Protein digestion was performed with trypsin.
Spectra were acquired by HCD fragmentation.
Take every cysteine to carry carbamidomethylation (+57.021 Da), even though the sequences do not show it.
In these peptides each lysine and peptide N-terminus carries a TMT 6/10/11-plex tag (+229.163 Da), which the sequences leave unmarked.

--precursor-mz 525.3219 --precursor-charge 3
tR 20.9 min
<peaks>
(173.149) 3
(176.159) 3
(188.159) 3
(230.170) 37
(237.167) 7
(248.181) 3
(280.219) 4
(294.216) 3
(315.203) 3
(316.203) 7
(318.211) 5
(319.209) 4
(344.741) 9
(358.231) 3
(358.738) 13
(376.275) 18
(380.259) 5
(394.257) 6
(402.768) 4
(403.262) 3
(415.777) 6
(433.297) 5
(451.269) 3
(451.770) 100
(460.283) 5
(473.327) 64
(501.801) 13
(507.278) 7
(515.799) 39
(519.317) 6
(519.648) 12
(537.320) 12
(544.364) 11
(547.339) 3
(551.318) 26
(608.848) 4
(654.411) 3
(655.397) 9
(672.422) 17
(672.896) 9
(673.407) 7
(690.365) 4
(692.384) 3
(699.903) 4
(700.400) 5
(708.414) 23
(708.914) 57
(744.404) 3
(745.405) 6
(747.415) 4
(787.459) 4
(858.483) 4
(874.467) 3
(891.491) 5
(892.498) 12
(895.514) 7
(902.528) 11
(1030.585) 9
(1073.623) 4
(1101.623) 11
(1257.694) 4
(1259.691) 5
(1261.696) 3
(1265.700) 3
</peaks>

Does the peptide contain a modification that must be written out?
Yes, this peptide carries deamidation on N4.

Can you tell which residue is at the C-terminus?
Lysine (K)

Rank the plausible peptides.
KEAN(deam)QAPK - high, 99%

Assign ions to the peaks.
whole tag 230.170; y2^2 237.167; b1^2 294.216; b2^2 358.738; y1 376.275; b3^2 394.257; b4^2 451.770; y2 473.327; b5^2 515.799; precursor-18^3 519.317; precursor-17^3 519.648; y3 544.364; b6^2 551.318; y4-18 654.411; y4-17 655.397; y4 672.422; y6 858.483; b4 902.528; b5 1030.585; b6 1101.623

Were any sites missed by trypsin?
1, on the C-terminal side of K1.